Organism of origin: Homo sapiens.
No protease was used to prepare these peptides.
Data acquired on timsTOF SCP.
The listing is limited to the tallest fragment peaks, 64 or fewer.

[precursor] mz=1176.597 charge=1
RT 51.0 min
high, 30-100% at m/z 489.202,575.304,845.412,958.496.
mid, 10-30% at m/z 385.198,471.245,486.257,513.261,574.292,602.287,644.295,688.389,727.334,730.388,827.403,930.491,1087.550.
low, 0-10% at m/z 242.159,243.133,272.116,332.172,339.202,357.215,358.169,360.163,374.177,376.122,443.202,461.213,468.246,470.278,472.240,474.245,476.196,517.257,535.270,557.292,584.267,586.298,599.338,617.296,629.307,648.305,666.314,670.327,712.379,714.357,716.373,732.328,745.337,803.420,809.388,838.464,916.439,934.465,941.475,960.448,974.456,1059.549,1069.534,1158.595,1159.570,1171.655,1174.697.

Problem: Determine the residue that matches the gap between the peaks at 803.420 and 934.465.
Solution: The interval measures 131.045 and matches methionine (M), residue mass 131.040.

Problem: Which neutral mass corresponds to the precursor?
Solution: In daltons, 1175.590, from (m/z − 1.00728) × 1.

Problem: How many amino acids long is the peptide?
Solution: Residue count: 10.

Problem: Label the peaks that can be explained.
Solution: 575.304: y5 | 688.389: y6 | 803.420: y7 | 934.465: y8 | 243.133: b2 | 374.177: b3 | 489.202: b4 | 602.287: b5 | 730.388: b6 | 845.412: b7 | 958.496: b8 | 1087.550: b9 | 557.292: y5-H2O | 916.439: y8-H2O | 584.267: b5-H2O | 712.379: b6-H2O | 827.403: b7-H2O | 941.475: b8-NH3 | 1069.534: b9-H2O | 461.213: a4 | 574.292: a5 | 930.491: a8 | 1059.549: a9 | 1158.595: parent-H2O | 1159.570: parent-NH3 | 357.215: internal DLK | 360.163: internal MDL | 376.122: internal EMD | 472.240: internal DLKD | 486.257: internal KDLE

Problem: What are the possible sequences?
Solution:
1. LEMDLKDLEA - almost certain, 99%